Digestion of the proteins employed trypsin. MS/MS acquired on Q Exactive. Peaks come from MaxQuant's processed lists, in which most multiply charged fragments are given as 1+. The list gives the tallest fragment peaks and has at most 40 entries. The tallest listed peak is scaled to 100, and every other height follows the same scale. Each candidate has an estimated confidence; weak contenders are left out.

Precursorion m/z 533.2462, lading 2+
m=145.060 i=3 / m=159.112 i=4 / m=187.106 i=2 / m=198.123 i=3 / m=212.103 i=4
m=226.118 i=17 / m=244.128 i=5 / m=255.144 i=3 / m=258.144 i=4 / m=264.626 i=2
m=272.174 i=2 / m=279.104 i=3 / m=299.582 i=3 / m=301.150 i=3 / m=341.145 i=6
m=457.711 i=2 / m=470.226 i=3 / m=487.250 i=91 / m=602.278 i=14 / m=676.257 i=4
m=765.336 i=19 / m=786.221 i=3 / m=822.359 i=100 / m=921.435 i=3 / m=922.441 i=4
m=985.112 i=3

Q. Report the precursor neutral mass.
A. It is 1064.478 Da, since (m/z − 1.00728) × 2 gives that value.

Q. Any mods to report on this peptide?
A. No modification to report.

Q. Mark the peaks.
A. 822.359 (y_7), 487.250 (y_4), 765.336 (y_6), 226.118 (b_3-H2O), 602.278 (y_5), 341.145 (internal PNE), 244.128 (b_3), 159.112 (internal SV-CO), 922.441 (y_8 iso1), 258.144 (y_2-H2O), 212.103 (internal PN), 145.060 (b_2), 921.435 (y_8), 470.226 (y_4-NH3), 301.150 (b_4), 187.106 (internal SV)

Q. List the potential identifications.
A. GSVGYDPNEK
ID confidence: 0.99
Other candidates: nothing close

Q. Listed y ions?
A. y4, y5, y6, y7 and y8.

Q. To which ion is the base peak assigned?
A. Ion y_7 is the peak at m/z 822.359: the last 7 residues (GYDPNEK), charge 1+.

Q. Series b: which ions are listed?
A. b2, b3 and b4.